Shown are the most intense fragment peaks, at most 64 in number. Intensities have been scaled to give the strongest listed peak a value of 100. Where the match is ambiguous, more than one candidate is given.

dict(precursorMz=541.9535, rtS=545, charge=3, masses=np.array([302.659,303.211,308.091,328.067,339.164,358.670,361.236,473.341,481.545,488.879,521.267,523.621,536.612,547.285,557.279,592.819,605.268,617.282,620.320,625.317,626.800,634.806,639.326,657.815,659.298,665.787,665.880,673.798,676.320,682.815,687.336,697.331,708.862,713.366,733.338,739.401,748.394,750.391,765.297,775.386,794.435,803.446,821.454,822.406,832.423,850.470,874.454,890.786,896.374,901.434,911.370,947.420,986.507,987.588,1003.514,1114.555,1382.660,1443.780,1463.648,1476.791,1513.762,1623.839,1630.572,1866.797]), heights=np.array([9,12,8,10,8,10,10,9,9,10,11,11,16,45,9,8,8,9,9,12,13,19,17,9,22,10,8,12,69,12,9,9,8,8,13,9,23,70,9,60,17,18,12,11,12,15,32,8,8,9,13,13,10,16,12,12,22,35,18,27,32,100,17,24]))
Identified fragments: [(303.211, "y2+ +KR"), (547.285, "y4+ +ED"), (676.320, "y5+ +E"), (775.386, "y6+ +V"), (874.454, "y7+ +V"), (1003.514, "y8+ +E"), (634.806, "y10++ +HQ"), (1382.660, "y11+ +N"), (750.391, "b6+"), (659.298, "y5-NH3+"), (1114.555, "y9-NH3+"), (557.279, "y9-H2O++"), (682.815, "y11-H2O++"), (302.659, "b5-NH3++"), (832.423, "b7-NH3+"), (1623.839, "precursor+")]
Likeliest peptide: KLNHQEVVEEDKR (99%)
Mods: none; Formula: C68H114N22O24; Precursor mass error: +0.6 ppm; Backbone bonds with an ion: 8 of 12; Taxon: Homo sapiens; Neutral mass: 1622.839 Da; Residues the ladder does not order: K1-L2, H4-Q5, E10-D11, K12-R13

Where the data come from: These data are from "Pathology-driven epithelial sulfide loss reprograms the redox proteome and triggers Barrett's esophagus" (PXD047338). The sample is from Homo sapiens. Experimental condition: material: esophageal biopsy. Proteolysis was carried out with trypsin. The peptides were measured on timsTOF Pro 2.